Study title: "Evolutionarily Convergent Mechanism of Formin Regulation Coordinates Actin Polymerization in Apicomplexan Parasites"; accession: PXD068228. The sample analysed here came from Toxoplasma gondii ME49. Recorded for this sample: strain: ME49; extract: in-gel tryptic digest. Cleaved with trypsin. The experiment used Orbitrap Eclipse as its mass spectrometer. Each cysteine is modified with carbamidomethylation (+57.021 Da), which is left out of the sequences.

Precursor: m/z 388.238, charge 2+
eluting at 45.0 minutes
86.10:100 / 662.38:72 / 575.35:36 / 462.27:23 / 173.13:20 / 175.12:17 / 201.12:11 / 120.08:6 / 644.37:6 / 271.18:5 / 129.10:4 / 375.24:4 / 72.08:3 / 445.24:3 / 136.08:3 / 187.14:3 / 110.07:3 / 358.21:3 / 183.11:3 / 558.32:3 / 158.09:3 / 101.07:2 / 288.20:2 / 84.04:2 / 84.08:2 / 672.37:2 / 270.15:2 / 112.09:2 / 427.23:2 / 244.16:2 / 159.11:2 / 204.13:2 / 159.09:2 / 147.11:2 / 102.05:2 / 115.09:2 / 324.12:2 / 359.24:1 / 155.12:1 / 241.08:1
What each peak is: y1 (175.12) | y2 (288.20) | y3 (375.24) | y4 (462.27) | y5 (575.35) | y6 (662.38) | b2 (201.12) | y1-NH3 (158.09) | y2-NH3 (271.18) | y3-NH3 (358.21) | y4-NH3 (445.24) | y5-NH3 (558.32) | y6-H2O (644.37) | b2-H2O (183.11) | a2 (173.13) | imm. L/I (86.10) | imm. R-NH3 (112.09)
Putative IDs:
1. ISLSSLR (prob. 0.50)
2. LSLSSLR (prob. 0.50)
Mass alone cannot separate the I and L versions.
Observed mass: 774.461 Da